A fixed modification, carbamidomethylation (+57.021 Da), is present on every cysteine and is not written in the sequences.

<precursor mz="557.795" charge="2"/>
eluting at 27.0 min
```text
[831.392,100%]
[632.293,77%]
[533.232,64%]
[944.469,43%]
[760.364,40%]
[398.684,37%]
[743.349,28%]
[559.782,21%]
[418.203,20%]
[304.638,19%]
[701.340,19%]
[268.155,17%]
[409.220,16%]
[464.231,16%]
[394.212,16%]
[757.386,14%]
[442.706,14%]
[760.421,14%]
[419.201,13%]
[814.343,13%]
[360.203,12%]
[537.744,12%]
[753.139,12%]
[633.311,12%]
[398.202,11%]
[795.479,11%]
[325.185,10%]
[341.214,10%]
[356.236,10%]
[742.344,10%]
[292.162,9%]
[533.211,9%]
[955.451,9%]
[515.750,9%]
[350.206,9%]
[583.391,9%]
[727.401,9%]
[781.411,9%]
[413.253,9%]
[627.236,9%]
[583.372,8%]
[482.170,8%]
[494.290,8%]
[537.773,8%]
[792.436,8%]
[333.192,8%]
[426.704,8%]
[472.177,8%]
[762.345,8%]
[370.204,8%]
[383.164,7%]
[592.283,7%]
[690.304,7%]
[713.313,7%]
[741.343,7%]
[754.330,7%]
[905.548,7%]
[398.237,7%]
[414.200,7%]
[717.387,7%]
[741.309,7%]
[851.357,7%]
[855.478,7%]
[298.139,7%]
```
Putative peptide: GLLAQVDQDR
Chance of being right: 0.99
PTMs: none
Theoretical neutral mass: 1113.5778 Da
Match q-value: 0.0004
Protein's organism: Caulobacter vibrioides
Order not shown by the fragments: G1-L2, Q8-R10
Identified fragments:
418.20  y(3) +QDR
533.23  y(4) +D
632.29  y(5) +V
760.36  y(6) +Q
831.39  y(7) +A
944.47  y(8) +L
742.34  y(6)-H2O
464.23  y(8)-NH3^2
414.20  AQVD internal

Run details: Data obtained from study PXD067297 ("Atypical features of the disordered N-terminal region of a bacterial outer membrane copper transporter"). The sample was prepared from Caulobacter vibrioides NA1000. Caulobacter vibrioides strains with mutated or truncated PcoB (outer membrane copper transporter) and PcoA were compared by proteomics of periplasmic/outer membrane fractions. The study asks how the PcoB N-terminal domain affects PcoA and PcoB abundance and stability. Conditions of this sample: strain: NA1000; medium: PYE. The digest was prepared with trypsin. The data come from timsTOF Pro.